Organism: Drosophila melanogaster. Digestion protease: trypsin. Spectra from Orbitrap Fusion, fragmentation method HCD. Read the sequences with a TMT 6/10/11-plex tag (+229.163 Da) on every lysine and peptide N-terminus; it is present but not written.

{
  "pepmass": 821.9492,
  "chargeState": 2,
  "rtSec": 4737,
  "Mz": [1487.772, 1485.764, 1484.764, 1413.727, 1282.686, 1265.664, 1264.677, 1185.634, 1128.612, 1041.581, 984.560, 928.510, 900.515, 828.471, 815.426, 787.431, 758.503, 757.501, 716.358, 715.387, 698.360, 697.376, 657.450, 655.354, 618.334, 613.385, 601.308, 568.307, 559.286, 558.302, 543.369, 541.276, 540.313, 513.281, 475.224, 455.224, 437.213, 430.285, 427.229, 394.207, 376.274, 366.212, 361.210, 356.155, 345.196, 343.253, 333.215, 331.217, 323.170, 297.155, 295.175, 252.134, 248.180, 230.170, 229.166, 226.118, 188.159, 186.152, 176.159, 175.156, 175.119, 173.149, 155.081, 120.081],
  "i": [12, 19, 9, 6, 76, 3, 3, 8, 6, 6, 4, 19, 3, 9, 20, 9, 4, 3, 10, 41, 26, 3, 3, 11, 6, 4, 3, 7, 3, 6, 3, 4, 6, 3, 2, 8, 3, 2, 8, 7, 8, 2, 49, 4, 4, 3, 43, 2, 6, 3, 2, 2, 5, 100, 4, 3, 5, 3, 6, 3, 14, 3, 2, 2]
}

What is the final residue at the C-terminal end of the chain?
Arginine, symbol R.

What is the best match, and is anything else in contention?
MPGSGGVLPPGAAFR 99%

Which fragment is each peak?
imm F 120.08 | int PG 155.08 | y1 175.12 | int PGA 226.12 | tag ion 230.17 | int PPG 252.13 | int PGAA 297.16 | int PPGA 323.17 | a1 333.22 | int PGSGG 356.16 | b1 361.21 | int PPGAA 394.21 | int PGSGGV 455.22 | int PPGAAF 541.28 | y6-NH3 601.31 | y6 618.33 | y7 715.39 | b6 716.36 | a7 787.43 | b7 815.43 | y8 828.47 | a8 900.52 | b8 928.51 | y10 984.56 | y11 1041.58 | y12 1128.61 | y13 1185.63 | y14-H2O 1264.68 | y14-NH3 1265.66 | y14 1282.69

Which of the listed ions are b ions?
b1, b6, b7 and b8.

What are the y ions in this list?
y1, y6, y7, y8, y10, y11, y12, y13 and y14.